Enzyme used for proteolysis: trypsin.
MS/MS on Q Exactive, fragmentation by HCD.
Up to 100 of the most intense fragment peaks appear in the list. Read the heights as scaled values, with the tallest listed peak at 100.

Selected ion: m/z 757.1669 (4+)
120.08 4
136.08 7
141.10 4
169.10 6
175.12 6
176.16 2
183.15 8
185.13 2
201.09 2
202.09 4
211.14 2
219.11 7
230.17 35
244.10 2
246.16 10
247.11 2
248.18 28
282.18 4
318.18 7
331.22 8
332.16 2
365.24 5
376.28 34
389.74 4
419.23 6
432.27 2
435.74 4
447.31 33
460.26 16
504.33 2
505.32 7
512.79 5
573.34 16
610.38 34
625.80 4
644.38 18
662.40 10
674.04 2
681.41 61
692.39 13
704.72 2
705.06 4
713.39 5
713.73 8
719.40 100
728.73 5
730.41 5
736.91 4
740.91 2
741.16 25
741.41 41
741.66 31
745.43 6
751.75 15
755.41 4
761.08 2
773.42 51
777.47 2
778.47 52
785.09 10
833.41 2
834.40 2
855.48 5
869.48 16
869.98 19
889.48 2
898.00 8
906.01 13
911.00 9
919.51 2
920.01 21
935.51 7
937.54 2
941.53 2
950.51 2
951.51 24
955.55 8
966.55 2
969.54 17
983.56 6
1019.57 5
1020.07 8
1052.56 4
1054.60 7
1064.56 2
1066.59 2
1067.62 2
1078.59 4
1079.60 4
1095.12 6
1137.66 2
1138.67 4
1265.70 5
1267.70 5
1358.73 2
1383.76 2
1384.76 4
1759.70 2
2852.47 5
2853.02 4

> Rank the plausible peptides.
(+229.16)-TELAEPIAIRPTSETVM(+15.99)YPAYAK(+229.16)
How sure: very strong
Runners-up: n/a

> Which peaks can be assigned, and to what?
{"Y immonium": 136.08, "int(PA-CO)": 141.10, "int(PA)": 169.10, "int(PI-CO)": 183.15, "int(LA)": 185.13, "int(AE)": 201.09, "int(PI)": 211.14, "whole tag": 230.17, "int(PIA)": 282.18, "b1": 331.22, "int(YPA)": 332.16, "y1": 376.28, "y5 2+": 389.74, "a2": 432.27, "y2": 447.31, "b2": 460.26, "b3": 573.34, "y3": 610.38, "b4": 644.38, "b10 2+": 662.40, "y4": 681.41, "y17 3+": 719.40, "parent-CH4SO 4+": 741.16, "parent-CH4SO 4+ M+1": 741.41, "parent-CH4SO 4+ M+2": 741.66, "a5": 745.43, "y18 3+": 751.75, "b5": 773.42, "y5": 778.47, "b14 2+": 869.48, "b14 2+ M+1": 869.98, "b15-H2O 2+": 911.00, "b15 2+": 920.01, "y6": 941.53, "b16 2+": 969.54, "b7": 983.56, "b8": 1054.60, "y17 2+": 1078.59}

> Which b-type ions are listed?
b1, b2, b3, b4, b5, b7, b8, b10, b14, b15 and b16.

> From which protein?
Bifunctional glutamate/proline--tRNA ligase (EPRS1, P07814), residues 1110 to 1132.

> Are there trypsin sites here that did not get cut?
No.